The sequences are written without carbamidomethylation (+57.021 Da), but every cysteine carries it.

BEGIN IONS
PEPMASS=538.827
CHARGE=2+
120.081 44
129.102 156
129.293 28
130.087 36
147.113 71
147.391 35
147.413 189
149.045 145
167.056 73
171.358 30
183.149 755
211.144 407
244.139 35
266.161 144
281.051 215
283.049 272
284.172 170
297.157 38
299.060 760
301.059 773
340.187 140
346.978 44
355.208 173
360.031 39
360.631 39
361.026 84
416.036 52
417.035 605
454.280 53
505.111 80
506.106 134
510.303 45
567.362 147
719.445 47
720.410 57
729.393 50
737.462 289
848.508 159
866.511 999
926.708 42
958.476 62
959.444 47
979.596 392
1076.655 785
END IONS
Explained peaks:
ion	m/z
y1-H2O	129.10
y1-NH3	130.09
y1	147.11
a2	183.15
b2	211.14
y2-H2O	266.16
y2	284.17
b3	340.19
y3	355.21
y4	454.28
y5	567.36
y7	737.46
y8-H2O	848.51
y8	866.51
y9	979.60
prec	1076.66
Interpretation: PLEGLLVAHK (99%)
Modifications: none
Formula: C50H85N13O13
Calculated monoisotopic mass: 1075.6390 Da
Bond coverage: 8 of 9

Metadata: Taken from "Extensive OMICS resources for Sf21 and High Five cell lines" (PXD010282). The study covers Spodoptera frugiperda and Trichoplusia ni. The sample: strain: High Five; material: cells; extract: tryptic peptides, high pH reversed-phase prefractionated; method: MaxQuant Andromeda peak list, HCD FTMS. Peptides were produced with trypsin as the protease. Charge deconvolution was applied to those fragments whose charge was readable.